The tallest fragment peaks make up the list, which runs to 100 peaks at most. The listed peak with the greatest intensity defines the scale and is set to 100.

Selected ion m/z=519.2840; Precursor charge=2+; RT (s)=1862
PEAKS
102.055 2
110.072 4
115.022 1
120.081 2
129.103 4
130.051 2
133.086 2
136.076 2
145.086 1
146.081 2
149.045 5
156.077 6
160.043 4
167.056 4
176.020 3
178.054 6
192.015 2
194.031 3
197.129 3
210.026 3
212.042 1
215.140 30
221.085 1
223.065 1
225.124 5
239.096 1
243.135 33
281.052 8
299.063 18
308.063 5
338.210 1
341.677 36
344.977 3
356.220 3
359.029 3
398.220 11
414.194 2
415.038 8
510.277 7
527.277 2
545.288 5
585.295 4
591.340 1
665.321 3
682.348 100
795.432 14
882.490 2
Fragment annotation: {"a(1)": 102.055, "imm H": 110.072, "y(1)": 156.077, "a(2)": 215.140, "b(2)-H2O": 225.124, "b(2)": 243.135, "b(3)-H2O": 338.210, "y(5)(2+)": 341.677, "b(3)": 356.220, "y(6)(2+)": 398.220, "int PC[Carbamidomethyl]R": 414.194, "p-H2O(2+)": 510.277, "int IPC[Carbamidomethyl]R": 527.277, "y(4)": 585.295, "y(5)-NH3": 665.321, "y(5)": 682.348, "y(6)": 795.432, "b(7)": 882.490}
Top hit: EIIPC[Carbamidomethyl]RIH
ID confidence: 0.98
Next best: none
Modified residues: carbamidomethylation on C5; Mass error: +4.5 ppm; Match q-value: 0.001; Organism: Homo sapiens; Residues whose order the peaks leave open: E1-I2, C5-I7

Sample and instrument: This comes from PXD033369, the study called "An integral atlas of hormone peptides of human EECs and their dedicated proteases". Species of origin: Homo sapiens. The sample: genotype: wild type. No protease was added before measurement. The measurements were made on Orbitrap Exploris 480.